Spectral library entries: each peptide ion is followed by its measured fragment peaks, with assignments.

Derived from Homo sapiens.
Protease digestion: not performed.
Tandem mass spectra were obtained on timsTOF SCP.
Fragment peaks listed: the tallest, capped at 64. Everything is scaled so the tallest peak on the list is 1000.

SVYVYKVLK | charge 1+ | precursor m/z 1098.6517
260.200: 65 (y2)
263.148: 55
292.169: 265 (int. YK)
322.175: 65 (a3)
332.161: 43
333.180: 27
341.255: 37 (y3-H2O)
350.173: 1000 (b3)
359.270: 44 (y3)
362.208: 39 (int. VYV)
369.260: 42
390.199: 22
391.236: 246 (int. VYK)
421.249: 147 (a4)
426.201: 116 (int. YVY)
431.230: 86 (b4-H2O)
443.221: 24
449.241: 897 (b4)
468.222: 82
472.292: 33
487.293: 22
487.362: 437 (y4)
490.299: 86 (int. VYKV)
495.229: 67
504.317: 164 (int. YKVL)
505.312: 32 (int. YKVL isotope)
509.325: 31
514.240: 44
530.287: 30
553.267: 24
554.308: 116 (int. YVYK)
556.304: 21
559.254: 22
559.325: 38
567.281: 72
582.295: 23
584.309: 191 (a5)
594.290: 114 (b5-H2O)
612.308: 238 (b5)
632.418: 45
635.352: 33
650.426: 239 (y5)
653.367: 145
667.384: 44
723.396: 38
727.428: 30
738.455: 24
740.402: 142 (b6)
744.416: 30
749.498: 87 (y6)
766.449: 69
780.433: 23
805.491: 20
808.462: 27
811.486: 42 (a7)
812.481: 94
821.456: 320 (b7-H2O)
839.469: 906 (b7)
853.476: 44
857.545: 21
913.547: 96
952.561: 135 (b8)
1041.461: 25
1080.661: 52 (p-H2O)
Est. probability: 99%

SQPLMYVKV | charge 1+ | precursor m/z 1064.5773
211.146: 93 (int. PL)
216.099: 165 (b2)
262.130: 59
295.122: 225
301.159: 76
313.152: 239 (b3)
334.142: 50
342.189: 392 (int. PLM)
346.196: 55
359.220: 105
367.202: 58
374.208: 65
377.219: 87
381.214: 103
391.230: 72 (int. YVK)
394.176: 60 (int. MYV)
398.235: 271
399.176: 59
405.153: 54
408.216: 151
426.238: 766 (b4)
428.237: 85
442.258: 62
445.275: 121
461.226: 68
473.282: 97
477.256: 377
481.277: 135
505.250: 1000 (int. PLMY)
508.310: 451 (y4)
522.275: 81 (int. MYVK)
529.313: 71
535.262: 60
539.263: 140 (b5-H2O)
541.265: 124
557.279: 674 (b5)
564.299: 58
566.284: 59
572.271: 72
576.322: 425
604.315: 491 (int. PLMYV)
610.309: 86
617.302: 62
621.341: 53
639.350: 249 (y5)
642.340: 55
644.337: 108
658.318: 102
672.345: 58
676.318: 64
685.298: 51
690.369: 80
693.356: 65
702.331: 347 (b6-H2O)
709.375: 112
720.340: 922 (b6)
732.409: 70 (int. PLMYVK)
750.432: 51
759.440: 55
784.366: 96
801.397: 58 (b7-H2O)
819.411: 274 (b7)
849.503: 590 (y7)
1011.529: 152
Est. probability: 99%

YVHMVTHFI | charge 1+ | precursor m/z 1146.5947
251.099: 253
269.109: 109
338.182: 117
341.179: 198
350.162: 365
367.051: 127
368.188: 514
382.197: 301
387.174: 211
396.171: 160
400.199: 182 (b3)
401.200: 252
425.199: 138
454.245: 300
465.227: 291
468.228: 320
468.586: 44
470.304: 241
487.567: 74
493.247: 352
494.226: 84
513.222: 180 (b4-H2O)
513.328: 180
531.239: 1000 (b4)
535.499: 87
553.259: 149
574.299: 326
578.286: 409
586.320: 336
588.301: 145
595.269: 483
602.316: 177 (a5)
603.318: 288
605.302: 110
608.276: 217
612.297: 154 (b5-H2O)
616.342: 258 (y5)
618.316: 350
628.182: 108
630.317: 304 (b5)
632.315: 264
643.315: 149
644.292: 246
660.349: 199
667.454: 208
706.233: 146
707.346: 204
717.572: 109
728.290: 257
731.363: 201 (b6)
747.379: 153 (y6)
807.417: 263
868.421: 154 (b7)
869.437: 443
875.409: 177
942.444: 215
947.223: 28
1015.480: 208 (b8)
1020.580: 204
1042.648: 172
1044.628: 142
1046.505: 64
1148.562: 37
1190.649: 225
Est. probability: 99%